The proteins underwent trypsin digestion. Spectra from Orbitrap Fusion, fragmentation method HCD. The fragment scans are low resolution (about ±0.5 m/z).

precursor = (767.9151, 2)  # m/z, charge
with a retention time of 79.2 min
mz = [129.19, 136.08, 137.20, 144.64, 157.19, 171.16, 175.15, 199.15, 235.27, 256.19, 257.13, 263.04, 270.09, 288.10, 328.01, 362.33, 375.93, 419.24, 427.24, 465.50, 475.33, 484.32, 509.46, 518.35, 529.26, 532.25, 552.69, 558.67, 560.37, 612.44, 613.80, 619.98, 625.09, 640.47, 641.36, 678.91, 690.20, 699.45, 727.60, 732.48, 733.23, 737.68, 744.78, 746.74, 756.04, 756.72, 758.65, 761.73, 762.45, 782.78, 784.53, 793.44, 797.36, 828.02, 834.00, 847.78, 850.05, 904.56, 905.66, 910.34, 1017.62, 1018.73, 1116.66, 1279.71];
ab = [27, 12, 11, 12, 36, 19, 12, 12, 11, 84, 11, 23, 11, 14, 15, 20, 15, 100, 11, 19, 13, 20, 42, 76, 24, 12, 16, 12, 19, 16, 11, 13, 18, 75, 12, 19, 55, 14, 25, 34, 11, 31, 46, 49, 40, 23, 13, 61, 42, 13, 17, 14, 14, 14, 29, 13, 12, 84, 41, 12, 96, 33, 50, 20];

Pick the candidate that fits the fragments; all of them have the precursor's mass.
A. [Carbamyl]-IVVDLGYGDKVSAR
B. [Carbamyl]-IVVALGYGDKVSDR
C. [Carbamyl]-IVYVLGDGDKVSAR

Best fit: C

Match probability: 0.90
Fragment ions:
419.24: b3
1017.62: y10
904.56: y9
256.19: b2
518.35: b4
640.47: y12²⁺
690.20: y13²⁺
1116.66: y11
509.46: y10²⁺
905.66: y9 iso1
157.19: b1
732.48: y7
1018.73: y10 iso1
129.19: a1
1279.71: y12
560.37: y5
175.15: y1
136.08: immonium Y